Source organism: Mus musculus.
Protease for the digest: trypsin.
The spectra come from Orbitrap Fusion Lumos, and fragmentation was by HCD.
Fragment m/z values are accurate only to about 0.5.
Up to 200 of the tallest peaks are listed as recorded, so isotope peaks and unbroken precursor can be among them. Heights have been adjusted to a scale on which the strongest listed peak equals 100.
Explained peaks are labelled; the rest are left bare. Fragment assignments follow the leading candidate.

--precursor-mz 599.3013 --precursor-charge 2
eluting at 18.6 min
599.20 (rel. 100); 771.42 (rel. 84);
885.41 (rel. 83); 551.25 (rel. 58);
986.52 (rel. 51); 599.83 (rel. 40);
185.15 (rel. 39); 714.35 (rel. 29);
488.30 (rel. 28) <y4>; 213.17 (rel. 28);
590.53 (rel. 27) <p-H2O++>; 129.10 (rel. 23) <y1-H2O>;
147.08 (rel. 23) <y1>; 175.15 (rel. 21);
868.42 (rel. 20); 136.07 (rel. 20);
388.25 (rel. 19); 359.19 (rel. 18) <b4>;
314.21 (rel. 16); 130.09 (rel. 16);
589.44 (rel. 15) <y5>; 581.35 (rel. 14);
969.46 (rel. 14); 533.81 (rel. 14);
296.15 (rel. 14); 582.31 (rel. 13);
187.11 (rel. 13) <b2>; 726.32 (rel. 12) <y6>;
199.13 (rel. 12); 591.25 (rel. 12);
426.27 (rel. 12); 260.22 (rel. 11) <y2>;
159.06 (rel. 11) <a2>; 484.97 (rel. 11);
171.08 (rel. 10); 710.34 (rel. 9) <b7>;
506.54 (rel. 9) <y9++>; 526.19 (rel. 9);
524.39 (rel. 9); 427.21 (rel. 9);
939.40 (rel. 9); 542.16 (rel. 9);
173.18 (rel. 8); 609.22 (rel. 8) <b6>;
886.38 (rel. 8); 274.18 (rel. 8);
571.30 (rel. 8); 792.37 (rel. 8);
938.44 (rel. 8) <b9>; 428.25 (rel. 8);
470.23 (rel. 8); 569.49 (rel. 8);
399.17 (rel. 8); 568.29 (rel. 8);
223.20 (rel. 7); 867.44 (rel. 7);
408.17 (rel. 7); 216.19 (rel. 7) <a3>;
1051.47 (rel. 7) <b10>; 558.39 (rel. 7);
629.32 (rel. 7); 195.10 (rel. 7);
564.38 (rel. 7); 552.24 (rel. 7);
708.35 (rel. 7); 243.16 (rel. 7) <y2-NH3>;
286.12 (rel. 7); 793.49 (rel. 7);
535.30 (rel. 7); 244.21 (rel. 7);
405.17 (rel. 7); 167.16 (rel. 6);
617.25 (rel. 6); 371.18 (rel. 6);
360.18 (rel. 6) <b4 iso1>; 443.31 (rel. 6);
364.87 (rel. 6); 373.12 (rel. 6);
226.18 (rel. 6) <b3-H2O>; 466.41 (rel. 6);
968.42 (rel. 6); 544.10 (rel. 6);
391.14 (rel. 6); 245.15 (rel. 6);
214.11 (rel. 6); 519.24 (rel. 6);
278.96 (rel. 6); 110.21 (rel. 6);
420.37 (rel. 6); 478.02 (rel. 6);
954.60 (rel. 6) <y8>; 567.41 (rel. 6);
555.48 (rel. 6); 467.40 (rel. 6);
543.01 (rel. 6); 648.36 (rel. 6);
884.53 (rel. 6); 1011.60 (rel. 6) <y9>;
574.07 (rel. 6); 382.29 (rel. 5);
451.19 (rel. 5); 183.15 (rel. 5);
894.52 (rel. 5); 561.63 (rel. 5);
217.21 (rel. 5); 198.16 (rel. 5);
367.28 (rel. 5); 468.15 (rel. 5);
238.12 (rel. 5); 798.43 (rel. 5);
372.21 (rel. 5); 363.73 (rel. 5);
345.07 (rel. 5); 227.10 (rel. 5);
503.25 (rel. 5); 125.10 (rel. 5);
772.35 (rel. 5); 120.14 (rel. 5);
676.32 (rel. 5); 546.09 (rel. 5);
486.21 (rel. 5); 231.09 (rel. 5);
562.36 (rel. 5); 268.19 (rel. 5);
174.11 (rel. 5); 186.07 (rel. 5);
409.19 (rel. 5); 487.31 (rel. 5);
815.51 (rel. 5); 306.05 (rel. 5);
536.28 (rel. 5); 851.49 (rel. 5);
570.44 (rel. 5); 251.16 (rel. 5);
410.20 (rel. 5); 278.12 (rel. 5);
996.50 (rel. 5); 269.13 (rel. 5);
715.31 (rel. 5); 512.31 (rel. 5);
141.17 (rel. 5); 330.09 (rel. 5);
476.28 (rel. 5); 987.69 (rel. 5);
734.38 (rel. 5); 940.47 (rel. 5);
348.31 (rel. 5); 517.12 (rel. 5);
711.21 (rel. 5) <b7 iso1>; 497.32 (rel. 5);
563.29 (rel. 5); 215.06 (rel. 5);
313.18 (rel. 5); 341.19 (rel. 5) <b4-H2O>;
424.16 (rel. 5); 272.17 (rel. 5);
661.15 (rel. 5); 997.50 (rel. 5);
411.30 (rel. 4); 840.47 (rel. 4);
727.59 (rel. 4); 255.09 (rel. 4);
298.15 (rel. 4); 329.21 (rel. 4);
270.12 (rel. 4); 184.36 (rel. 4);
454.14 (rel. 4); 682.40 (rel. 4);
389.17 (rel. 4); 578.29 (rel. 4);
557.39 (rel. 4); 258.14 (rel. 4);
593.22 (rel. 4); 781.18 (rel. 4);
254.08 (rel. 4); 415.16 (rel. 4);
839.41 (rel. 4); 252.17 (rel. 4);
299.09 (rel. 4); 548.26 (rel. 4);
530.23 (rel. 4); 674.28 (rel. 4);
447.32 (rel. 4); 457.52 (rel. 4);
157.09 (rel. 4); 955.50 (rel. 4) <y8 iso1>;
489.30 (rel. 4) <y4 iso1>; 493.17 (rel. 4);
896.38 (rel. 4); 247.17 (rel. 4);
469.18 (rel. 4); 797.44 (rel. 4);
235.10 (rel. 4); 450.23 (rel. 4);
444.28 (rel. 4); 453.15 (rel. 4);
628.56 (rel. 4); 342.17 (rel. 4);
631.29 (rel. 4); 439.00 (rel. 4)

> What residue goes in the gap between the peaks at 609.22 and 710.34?
They sit 101.12 apart, and that matches threonine (T) (residue mass 101.05).

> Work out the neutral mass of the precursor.
It is 1196.588 Da, since (m/z − 1.00728) × 2 gives that value.

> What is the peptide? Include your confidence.
1. GEGDLHTPMLK (0.99)